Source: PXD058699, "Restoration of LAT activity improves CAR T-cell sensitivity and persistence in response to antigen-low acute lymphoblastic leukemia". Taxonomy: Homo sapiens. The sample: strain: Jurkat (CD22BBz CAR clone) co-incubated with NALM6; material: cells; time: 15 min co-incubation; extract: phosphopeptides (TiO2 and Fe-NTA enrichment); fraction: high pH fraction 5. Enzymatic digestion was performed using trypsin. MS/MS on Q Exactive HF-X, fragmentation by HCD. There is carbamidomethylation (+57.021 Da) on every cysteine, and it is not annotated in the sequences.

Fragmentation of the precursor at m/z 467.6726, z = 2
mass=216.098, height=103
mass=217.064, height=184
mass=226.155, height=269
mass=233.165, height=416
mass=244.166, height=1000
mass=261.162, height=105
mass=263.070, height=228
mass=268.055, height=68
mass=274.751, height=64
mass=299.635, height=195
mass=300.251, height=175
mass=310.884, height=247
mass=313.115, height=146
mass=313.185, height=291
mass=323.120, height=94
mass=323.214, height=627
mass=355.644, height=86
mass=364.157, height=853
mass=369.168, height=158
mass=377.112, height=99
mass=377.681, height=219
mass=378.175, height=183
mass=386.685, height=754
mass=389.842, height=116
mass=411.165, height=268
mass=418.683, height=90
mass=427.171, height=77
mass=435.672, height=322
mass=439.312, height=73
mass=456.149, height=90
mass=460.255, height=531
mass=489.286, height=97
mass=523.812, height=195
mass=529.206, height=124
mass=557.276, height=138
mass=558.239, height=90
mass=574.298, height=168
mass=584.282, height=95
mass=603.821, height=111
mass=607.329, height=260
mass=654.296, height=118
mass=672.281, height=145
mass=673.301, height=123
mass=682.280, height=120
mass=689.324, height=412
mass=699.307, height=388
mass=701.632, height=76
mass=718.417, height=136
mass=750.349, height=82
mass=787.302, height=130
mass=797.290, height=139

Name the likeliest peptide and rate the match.
M(ox)DNFS(ph)PK
P(correct): 0.99
Could also be: nothing close

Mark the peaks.
244.166 (y2+), 460.255 (y4-H3PO4+), 689.324 (y6-H3PO4+), 435.672 (prec-CH4SO++), 313.185 (y3-H3PO4+), 226.155 (y2-H2O+), 411.165 (y3+), 263.070 (b2+), 574.298 (y5-H3PO4+), 313.115 (b3-CH4SO+), 672.281 (y5+), 787.302 (y6+), 377.112 (b3+), 558.239 (y4+), 418.683 (prec-H3PO4++)